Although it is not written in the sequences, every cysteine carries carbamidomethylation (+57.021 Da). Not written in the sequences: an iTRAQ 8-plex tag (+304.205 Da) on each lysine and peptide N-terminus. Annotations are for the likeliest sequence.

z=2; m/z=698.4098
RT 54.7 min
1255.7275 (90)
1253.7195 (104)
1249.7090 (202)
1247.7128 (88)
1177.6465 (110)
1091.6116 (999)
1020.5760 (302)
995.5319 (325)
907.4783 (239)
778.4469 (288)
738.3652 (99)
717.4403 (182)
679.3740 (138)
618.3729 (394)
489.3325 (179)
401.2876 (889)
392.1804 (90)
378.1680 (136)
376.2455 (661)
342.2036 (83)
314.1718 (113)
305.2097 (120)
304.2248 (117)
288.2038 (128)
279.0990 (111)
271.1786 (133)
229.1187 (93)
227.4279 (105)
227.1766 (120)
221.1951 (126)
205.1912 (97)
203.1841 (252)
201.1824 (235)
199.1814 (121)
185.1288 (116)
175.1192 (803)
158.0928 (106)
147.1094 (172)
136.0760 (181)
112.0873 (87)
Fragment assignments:
mz,ion
112.0873,immonium R-NH3
136.0760,immonium Y
158.0928,y1-NH3
175.1192,y1
199.1814,LI-CO internal
227.1766,LI internal
229.1187,EV internal
271.1786,y2-NH3
279.0990,YD internal
288.2038,y2
305.2097,whole tag
342.2036,LEV internal
376.2455,b1
378.1680,VYD internal
392.1804,EVY internal
401.2876,y3
489.3325,b2
618.3729,b3
679.3740,y5
717.4403,b4
778.4469,y6
907.4783,y7
995.5319,b6
1020.5760,y8
Sequence: ALEVYDLIR
ID confidence: 0.99
Mods: only the fixed ones
Chemical formula: C57[13C]7H106N15[15N]O18
Mass error: -1.8 ppm
Intensity explained: 66%
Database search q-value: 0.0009
Precursor neutral mass: 1394.805 Da

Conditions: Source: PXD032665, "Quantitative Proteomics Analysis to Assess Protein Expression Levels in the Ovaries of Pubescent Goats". Origin (species): Capra hircus. Sample conditions: strain: Anhui white goat; material: ovary; itraq mix: prepubertal and pubertal ovaries. Digested with trypsin. What were the spectra measured on? Q Exactive HF.